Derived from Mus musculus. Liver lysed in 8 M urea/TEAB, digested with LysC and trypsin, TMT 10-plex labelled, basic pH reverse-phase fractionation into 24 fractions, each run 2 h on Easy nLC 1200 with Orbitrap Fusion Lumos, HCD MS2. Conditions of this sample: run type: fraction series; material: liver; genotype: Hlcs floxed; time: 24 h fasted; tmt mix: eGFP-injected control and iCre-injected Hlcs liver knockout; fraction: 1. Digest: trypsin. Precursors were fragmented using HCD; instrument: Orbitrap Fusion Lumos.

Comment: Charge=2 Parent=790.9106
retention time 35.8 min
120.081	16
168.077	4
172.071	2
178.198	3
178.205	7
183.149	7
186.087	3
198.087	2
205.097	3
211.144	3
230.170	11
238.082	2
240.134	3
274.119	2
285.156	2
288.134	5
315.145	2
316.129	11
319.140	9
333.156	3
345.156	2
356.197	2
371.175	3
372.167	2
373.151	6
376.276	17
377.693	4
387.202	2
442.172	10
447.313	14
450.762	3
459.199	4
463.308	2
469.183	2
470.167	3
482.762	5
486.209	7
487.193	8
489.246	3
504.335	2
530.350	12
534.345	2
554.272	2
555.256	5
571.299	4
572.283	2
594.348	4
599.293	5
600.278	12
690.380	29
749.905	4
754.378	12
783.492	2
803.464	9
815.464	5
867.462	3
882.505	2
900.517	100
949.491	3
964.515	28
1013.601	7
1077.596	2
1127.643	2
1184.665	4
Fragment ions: 120.08 = imm F, 168.08 = b(2)-H2O, 186.09 = b(2), 230.17 = tag ion, 285.16 = internal GNL, 315.15 = b(3)-H2O, 316.13 = b(3)-NH3, 319.14 = internal FGN, 333.16 = b(3), 371.18 = internal PIC(cam), 372.17 = b(4)-H2O, 373.15 = b(4)-NH3, 376.28 = y(1), 447.31 = y(2), 450.76 = y(6)-CH4SO++, 482.76 = y(6)++, 486.21 = b(5)-H2O, 487.19 = b(5)-NH3, 530.35 = y(3)-CH4SO, 594.35 = y(3), 599.29 = b(6)-H2O, 600.28 = b(6)-NH3, 690.38 = y(4)-CH4SO, 754.38 = y(4), 803.46 = y(5)-CH4SO, 867.46 = y(5), 900.52 = y(6)-CH4SO, 964.52 = y(6), 1013.60 = y(7)-CH4SO, 1077.60 = y(7), 1127.64 = y(8)-CH4SO, 1184.67 = y(9)-CH4SO
Interpretation: QGFGNLPIC(cam)M(ox)AK(tmt) - 0.99
Mods: carbamidomethylation on C9, oxidation on M10 and a TMT 6/10/11-plex tag on K12
Chemical formula: C66[13C]4H114N17[15N]O19S2
Calculated monoisotopic mass: 1579.8054 Da
Explained intensity: 77%
Cleavages seen: 9 of 11
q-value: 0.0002
Precursor neutral mass: 1579.807 Da